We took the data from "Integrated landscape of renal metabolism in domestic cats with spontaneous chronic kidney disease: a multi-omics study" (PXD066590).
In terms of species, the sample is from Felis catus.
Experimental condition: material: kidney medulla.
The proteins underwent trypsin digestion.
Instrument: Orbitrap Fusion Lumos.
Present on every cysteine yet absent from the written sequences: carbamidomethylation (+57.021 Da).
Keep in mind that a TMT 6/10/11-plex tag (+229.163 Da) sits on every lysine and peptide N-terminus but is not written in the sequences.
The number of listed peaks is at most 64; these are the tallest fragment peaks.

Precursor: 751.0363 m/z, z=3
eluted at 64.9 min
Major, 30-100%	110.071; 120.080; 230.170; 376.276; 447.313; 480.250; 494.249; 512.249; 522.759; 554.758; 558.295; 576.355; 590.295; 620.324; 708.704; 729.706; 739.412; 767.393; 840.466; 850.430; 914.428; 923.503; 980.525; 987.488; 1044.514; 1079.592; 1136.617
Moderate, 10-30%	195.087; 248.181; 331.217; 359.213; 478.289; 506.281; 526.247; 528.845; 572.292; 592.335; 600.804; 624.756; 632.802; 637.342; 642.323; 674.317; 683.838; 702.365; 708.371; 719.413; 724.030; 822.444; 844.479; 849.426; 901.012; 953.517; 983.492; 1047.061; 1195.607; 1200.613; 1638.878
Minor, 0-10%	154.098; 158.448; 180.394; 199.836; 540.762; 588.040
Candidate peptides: {"EFNFM[Oxidation]HGVGM[Oxidation]TYEAK": "99%"}
Modified residues: oxidation on M5 and oxidation on M10
Theoretical neutral mass: 2250.0855 Da
Matched intensity: 69%
Taxon: Felis catus
Order not fixed by the main ion series: none
Ion assignments: {"imm H": 110.071, "imm F": 120.080, "internal HG": 195.087, "tag ion": 230.170, "a1": 331.217, "b1": 359.213, "y1": 376.276, "y2": 447.313, "a2": 478.289, "y6^2": 494.249, "b2": 506.281, "b6^2": 526.247, "b7^2": 554.758, "y3": 576.355, "y9^2": 600.804, "b3": 620.324, "b9^2": 632.802, "precursor-CH4SO^3": 729.706, "y4": 739.412, "b4": 767.393, "y5": 840.466, "b5-CH4SO": 850.430, "b5": 914.428, "y6-CH4SO": 923.503, "y7-CH4SO": 980.525, "b6-CH4SO": 987.488, "y7": 1044.514, "y8-CH4SO": 1079.592, "y9-CH4SO": 1136.617, "y9": 1200.613}